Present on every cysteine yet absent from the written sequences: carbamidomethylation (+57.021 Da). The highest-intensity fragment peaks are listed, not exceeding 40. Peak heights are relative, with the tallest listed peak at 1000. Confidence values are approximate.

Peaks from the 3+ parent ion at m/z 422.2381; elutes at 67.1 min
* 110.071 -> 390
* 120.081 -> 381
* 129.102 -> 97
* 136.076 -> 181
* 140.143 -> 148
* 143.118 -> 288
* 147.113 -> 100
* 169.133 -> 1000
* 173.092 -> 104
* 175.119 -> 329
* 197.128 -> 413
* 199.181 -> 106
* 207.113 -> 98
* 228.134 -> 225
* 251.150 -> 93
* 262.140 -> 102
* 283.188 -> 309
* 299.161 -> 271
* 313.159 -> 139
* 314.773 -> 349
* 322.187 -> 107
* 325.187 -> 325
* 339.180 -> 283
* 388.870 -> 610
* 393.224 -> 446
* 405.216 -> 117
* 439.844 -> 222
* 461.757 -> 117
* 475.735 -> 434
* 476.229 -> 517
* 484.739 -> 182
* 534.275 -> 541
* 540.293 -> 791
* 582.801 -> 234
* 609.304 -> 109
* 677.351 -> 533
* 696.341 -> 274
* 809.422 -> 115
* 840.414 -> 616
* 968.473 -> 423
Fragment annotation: imm H at 110.071; a2 at 143.118; y1 at 175.119; b4-H2O at 325.187; y7++ at 405.216; b9++ at 461.757; y5 at 609.304; y6 at 696.341; y7 at 809.422
Sequence: GLTALISEHAPR
Posterior probability: 0.90
Competing matches: none found
Modifications: none; Matched intensity: 17%; Cleavages seen: 5 of 11; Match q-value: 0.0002; Protein's organism: Phaffia rhodozyma; Order not shown by the fragments: G1-L5, E8-H9, A10-P11
Another precursor seems to contribute: VPVQYHFAFR, charge 3, m/z 421.89; its peaks: b2 at 197.128; y2 at 322.187; y3 at 393.224; y4 at 540.293; y5 at 677.351; y6 at 840.414; y7 at 968.473

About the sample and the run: This sample is of Phaffia rhodozyma origin. The peptides result from digestion with trypsin. Fragmentation was carried out by HCD, with Q Exactive HF-X as the instrument.